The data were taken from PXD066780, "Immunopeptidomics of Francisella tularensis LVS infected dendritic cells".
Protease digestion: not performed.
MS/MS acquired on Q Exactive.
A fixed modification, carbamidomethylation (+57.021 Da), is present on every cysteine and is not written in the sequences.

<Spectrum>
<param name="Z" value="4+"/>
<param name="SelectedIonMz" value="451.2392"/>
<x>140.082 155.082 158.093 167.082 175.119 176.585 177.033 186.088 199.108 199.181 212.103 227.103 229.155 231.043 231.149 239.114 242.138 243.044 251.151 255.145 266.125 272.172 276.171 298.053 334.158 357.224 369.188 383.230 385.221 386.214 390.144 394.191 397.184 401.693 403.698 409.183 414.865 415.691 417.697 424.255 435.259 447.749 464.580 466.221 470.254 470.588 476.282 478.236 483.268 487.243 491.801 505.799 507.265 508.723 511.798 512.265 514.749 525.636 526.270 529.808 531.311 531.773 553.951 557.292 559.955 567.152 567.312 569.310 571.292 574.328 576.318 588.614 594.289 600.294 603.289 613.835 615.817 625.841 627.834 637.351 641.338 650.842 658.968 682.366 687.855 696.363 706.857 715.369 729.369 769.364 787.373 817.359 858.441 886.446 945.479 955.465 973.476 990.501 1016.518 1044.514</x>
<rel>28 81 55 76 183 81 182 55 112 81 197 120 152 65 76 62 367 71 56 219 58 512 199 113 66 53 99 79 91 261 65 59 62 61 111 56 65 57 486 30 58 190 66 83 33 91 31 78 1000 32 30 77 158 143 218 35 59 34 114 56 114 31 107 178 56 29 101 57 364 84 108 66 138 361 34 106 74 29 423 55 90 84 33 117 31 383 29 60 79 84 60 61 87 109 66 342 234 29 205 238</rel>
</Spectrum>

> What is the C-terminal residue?
Arginine (R).

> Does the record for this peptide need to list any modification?
Modifications to report: none.

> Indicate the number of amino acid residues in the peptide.
Length: 16 residues.

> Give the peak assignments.
175.119: y(1)
272.172: y(2)
386.214: y(3)
483.268: y(4)
242.138: y(4)++
641.338: y(6)
569.310: y(11)++
650.842: y(12)++
715.369: y(13)++
276.171: b(2)
531.773: b(9)++
158.093: y(1)-NH3
255.145: y(2)-NH3
369.188: y(3)-NH3
706.857: y(13)-NH3++
615.817: b(11)-H2O++
603.289: internal PEYGR

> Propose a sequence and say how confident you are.
  FKPEYGRPSVSAPNPR: 0.99